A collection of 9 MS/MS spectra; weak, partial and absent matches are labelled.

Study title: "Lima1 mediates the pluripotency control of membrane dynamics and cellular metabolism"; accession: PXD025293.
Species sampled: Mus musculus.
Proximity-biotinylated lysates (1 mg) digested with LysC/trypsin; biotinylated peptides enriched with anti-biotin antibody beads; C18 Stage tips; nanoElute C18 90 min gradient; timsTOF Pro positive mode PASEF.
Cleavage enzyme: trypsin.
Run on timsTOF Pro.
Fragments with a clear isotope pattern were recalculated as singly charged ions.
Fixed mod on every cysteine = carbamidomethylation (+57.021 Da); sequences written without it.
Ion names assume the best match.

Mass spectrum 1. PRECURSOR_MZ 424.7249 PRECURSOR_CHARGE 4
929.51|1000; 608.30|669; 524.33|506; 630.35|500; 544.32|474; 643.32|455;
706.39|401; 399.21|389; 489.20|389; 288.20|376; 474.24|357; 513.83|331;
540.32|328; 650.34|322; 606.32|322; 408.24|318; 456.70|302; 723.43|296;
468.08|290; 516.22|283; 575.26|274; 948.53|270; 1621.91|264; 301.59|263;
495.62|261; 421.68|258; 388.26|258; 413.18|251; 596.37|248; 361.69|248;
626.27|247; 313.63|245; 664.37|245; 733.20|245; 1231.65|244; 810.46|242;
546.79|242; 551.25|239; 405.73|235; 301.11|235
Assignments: {"288.20": "y2", "524.33": "y4", "723.43": "y6", "810.46": "y7", "405.73": "y7^2", "551.25": "b9^2", "706.39": "y6-NH3", "929.51": "y8-H2O", "546.79": "y9-H2O^2", "516.22": "internal-YHSQ"}
Sequences that fit:
* LFHTSYHSQAVHIR (0.80)

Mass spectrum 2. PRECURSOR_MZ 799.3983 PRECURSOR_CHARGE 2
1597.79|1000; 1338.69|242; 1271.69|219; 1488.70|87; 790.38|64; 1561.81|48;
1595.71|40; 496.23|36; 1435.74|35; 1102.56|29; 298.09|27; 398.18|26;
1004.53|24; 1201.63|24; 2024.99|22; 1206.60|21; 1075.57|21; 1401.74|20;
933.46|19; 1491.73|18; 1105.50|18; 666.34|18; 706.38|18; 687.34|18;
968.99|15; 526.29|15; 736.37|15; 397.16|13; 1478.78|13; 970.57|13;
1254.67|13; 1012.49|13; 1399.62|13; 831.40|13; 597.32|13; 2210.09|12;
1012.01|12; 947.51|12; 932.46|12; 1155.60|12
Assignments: {"831.40": "y6", "932.46": "y7", "1102.56": "y9", "1201.63": "y10", "298.09": "b2", "397.16": "b3", "496.23": "b4", "666.34": "b6", "790.38": "parent-H2O^2"}
Sequences that fit:
* CHVVGITYQHIDR (0.80)

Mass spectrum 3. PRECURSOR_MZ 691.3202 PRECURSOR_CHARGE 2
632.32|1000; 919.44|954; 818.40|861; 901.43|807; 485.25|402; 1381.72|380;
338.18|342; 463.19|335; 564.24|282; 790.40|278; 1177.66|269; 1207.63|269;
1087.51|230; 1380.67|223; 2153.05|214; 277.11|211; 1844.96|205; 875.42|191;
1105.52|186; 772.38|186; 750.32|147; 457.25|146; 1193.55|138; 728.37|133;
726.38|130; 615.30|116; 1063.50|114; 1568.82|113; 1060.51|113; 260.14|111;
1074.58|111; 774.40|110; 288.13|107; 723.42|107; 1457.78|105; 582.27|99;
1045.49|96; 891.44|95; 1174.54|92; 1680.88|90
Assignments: {"277.11": "y3", "463.19": "y4", "564.24": "y5", "750.32": "y6", "338.18": "b3", "485.25": "b4", "632.32": "b5", "818.40": "b6", "919.44": "b7", "1105.52": "b8", "901.43": "b7-H2O", "1087.51": "b8-H2O", "1174.54": "b9-H2O", "790.40": "a6", "288.13": "internal-WT", "582.27": "internal-FFWT"}
Sequences that fit:
* SHIFFWTWSGN (0.99)

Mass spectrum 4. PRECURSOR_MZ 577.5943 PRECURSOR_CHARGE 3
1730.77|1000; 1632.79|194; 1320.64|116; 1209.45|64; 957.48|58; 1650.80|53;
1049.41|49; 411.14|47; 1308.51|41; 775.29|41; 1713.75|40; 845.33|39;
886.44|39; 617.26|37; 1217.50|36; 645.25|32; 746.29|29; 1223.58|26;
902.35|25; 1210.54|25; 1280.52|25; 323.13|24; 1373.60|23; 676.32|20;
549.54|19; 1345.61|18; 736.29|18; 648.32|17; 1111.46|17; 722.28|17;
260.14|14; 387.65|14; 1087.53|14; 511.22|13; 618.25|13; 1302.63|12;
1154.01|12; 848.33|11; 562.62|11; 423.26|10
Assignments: {"423.26": "y3", "886.44": "y7", "957.48": "y8", "1223.58": "y10", "1320.64": "y11", "411.14": "b3", "645.25": "b5", "323.13": "b5^2", "387.65": "b6^2", "845.33": "b7", "902.35": "b8", "1049.41": "b9", "1209.45": "b10", "1308.51": "b11", "736.29": "b12^2", "1302.63": "y11-H2O", "676.32": "b6-H3PO4", "1111.46": "b10-H3PO4", "1210.54": "b11-H3PO4", "1373.60": "b12-H3PO4", "617.26": "a5", "1280.52": "a11", "1730.77": "parent"}
Sequences that fit:
* SRS(ph)PHEAGFCVYLK (0.60)
* S(ph)RSPHEAGFCVYLK (0.40)

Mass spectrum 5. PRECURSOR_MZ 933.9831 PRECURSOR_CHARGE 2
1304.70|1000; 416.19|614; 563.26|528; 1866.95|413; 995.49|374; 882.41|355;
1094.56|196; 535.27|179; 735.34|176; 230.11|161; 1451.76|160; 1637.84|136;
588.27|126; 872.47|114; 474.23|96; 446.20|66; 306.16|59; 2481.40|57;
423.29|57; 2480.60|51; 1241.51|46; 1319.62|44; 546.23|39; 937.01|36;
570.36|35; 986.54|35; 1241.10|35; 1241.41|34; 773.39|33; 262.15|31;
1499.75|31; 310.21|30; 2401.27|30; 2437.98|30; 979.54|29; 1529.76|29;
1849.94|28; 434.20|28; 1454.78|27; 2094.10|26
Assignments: {"262.15": "y2", "474.23": "y4", "588.27": "y5", "735.34": "y6", "882.41": "y7", "995.49": "y8", "1094.56": "y9", "1304.70": "y11", "1451.76": "y12", "1637.84": "y13", "230.11": "b2", "416.19": "b3", "563.26": "b4", "773.39": "b6", "872.47": "b7", "546.23": "b4-NH3", "535.27": "a4", "1866.95": "parent", "310.21": "internal-PIV", "423.29": "internal-PIVI", "570.36": "internal-PIVIF"}
Sequences that fit:
* TQWFPIVIFFNPDSR (0.99)

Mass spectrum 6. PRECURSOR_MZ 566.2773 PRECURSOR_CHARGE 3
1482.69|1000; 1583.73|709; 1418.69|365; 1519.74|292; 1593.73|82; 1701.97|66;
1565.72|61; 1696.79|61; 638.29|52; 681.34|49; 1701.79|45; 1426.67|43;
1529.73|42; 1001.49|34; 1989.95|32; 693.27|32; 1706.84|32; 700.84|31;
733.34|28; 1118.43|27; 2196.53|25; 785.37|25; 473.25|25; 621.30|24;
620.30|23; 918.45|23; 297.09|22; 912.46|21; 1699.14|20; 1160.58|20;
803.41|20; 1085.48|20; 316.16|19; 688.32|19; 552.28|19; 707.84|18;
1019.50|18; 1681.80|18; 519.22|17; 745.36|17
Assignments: {"638.29": "y5", "620.30": "y11^2", "1482.69": "y13", "1583.73": "y14", "912.46": "b9", "1160.58": "b11", "473.25": "y4-CH4SO", "1418.69": "y13-CH4SO", "733.34": "y13-NH3^2", "1519.74": "y14-CH4SO", "1565.72": "y14-H2O"}
Sequences that fit:
* LTGWRPGSGFTNTM(ox)R (0.55)

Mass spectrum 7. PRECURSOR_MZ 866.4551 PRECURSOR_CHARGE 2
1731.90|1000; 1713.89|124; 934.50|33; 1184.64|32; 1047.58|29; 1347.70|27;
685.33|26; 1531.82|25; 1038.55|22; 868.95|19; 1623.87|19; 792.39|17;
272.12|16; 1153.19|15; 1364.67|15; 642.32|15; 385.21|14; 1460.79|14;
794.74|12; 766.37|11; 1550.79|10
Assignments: {"934.50": "y7", "1047.58": "y8", "1184.64": "y9", "1347.70": "y10", "1460.79": "y11", "1531.82": "y12", "272.12": "b3", "385.21": "b4", "685.33": "b6", "1731.90": "parent"}
Sequences that fit:
* EAAIYHLQLFEELR (0.90)

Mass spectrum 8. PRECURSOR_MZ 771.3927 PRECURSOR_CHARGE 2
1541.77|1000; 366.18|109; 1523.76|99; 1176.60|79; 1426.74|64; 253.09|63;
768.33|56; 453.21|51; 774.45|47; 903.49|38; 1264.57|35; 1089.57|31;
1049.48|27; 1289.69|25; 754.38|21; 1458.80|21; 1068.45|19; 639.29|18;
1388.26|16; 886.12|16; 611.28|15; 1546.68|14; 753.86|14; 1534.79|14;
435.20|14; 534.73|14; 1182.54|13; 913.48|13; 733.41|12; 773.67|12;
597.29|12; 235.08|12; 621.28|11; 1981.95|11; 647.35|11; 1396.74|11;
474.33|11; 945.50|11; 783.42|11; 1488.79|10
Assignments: {"474.33": "y4", "774.45": "y6", "903.49": "y7", "1089.57": "y8", "1176.60": "y9", "1289.69": "y10", "1426.74": "y11", "253.09": "b2", "366.18": "b3", "453.21": "b4", "639.29": "b5", "768.33": "b6", "1068.45": "b8", "534.73": "b8^2", "235.08": "b2-H2O", "435.20": "b4-H2O", "621.28": "b5-H2O", "1264.57": "b10-H2O", "1541.77": "parent"}
Sequences that fit:
* DHLSWEWNLTIK (0.99)

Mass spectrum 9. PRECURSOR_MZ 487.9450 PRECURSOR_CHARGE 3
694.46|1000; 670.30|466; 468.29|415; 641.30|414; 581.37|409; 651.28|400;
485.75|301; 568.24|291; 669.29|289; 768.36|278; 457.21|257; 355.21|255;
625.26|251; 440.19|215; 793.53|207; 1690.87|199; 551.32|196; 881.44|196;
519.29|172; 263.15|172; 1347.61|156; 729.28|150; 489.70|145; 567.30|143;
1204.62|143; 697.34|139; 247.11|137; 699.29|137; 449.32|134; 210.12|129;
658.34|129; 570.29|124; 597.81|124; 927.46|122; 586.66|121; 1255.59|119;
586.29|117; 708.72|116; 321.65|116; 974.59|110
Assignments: {"355.21": "y3", "468.29": "y4", "581.37": "y5", "694.46": "y6", "793.53": "y7", "440.19": "b4", "568.24": "b5", "669.29": "b6", "768.36": "b7", "881.44": "b8", "651.28": "b6-H2O", "641.30": "a6", "457.21": "internal-RGDQ"}
Sequences that fit:
* (pyro)-ERGDQTVLILHAK (0.30)